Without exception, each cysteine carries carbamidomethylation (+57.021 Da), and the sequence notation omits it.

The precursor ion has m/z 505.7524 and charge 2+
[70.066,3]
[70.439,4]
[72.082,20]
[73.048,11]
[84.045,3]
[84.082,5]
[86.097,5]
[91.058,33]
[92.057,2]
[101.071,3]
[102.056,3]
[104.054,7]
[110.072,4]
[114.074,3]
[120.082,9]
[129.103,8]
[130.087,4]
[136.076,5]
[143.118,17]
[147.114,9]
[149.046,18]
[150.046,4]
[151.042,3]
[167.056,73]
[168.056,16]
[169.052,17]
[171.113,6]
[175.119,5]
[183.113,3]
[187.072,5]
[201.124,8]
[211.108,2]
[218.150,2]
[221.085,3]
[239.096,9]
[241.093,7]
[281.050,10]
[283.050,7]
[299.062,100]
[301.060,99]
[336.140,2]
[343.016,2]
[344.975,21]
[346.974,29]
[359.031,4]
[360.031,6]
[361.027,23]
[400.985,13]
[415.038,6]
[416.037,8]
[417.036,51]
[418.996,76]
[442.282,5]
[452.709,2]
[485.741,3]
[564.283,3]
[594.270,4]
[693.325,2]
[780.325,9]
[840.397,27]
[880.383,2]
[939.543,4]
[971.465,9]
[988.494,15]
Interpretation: AVFEECKK (probable, 90%)
Modifications: only the fixed ones | Molecular formula: C44H71N11O14S | Calculated mass: 1009.4903 Da | Error: -0.0 ppm | Intensity explained: 13% | Backbone bonds with an ion: 4 of 7 | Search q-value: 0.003
Assigned peaks: Imm-V 72.082, Imm-E-H2O 84.045, Imm-K-NH3 84.082, Imm-E 102.056, Imm-F 120.082, y1-H2O 129.103, y1-NH3 130.087, a2 143.118, y1 147.114, b2 171.113, y4 564.283, y5 693.325, y6 840.397

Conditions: In terms of species, the sample is from Enterobacter cloacae. Protein digestion was performed with trypsin. Which instrument? Q Exactive Plus. Fragment peaks have been charge-reduced to 1+ wherever their charge could be determined.